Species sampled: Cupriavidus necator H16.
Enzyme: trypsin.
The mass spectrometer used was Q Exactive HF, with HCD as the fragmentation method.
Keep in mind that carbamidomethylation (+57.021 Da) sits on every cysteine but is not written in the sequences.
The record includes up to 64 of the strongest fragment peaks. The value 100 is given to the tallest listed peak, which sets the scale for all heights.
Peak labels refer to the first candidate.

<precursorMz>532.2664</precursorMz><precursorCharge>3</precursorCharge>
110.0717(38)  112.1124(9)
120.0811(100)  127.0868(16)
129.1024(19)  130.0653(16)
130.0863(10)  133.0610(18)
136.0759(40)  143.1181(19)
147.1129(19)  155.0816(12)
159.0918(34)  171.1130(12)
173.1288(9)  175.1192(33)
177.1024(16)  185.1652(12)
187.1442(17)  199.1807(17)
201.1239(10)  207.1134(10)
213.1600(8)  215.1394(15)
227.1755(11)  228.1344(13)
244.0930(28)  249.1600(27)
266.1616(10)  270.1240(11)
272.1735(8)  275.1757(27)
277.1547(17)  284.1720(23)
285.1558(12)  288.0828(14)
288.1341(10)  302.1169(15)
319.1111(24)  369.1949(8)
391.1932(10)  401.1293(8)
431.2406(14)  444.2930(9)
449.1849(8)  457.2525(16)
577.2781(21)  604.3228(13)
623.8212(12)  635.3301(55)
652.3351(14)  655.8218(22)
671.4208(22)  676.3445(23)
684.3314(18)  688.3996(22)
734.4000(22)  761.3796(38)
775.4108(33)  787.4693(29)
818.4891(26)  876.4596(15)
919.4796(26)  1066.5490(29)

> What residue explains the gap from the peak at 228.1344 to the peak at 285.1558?
The spacing of 57.0214 matches glycine (G), whose residue mass is 57.0215.

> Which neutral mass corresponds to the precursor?
It comes to 1593.777 Da, via (m/z − 1.00728) × 3.

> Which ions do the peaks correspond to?
H immonium at 110.07 | F immonium at 120.08 | y1-18 at 129.10 | y1-17 at 130.09 | y1 at 147.11 | b3 at 228.13 | y2-18 at 266.16 | y2 at 284.17 | b4 at 285.16 | int. GPM(+15.99) at 302.12 | y3 at 431.24 | int. GPM(+15.99)F at 449.18 | y11-64(2+) at 623.82 | y5 at 635.33 | y12-64(2+) at 652.34 | y11(2+) at 655.82 | y12(2+) at 684.33 | y6 at 734.40 | y8 at 919.48 | y9 at 1066.55

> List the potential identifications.
GGIGPM(+15.99)FGQVGFFHK
Assignment confidence: near certain, 99%

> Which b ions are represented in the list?
b3 and b4.

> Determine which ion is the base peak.
At m/z 120.0811: F immonium, corresponding to the immonium ion of phenylalanine.

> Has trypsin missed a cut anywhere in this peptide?
No site was missed.

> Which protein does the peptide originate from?
Glutathione S-transferase (H16_B0571, Q0K3Q6), residues 124 to 138.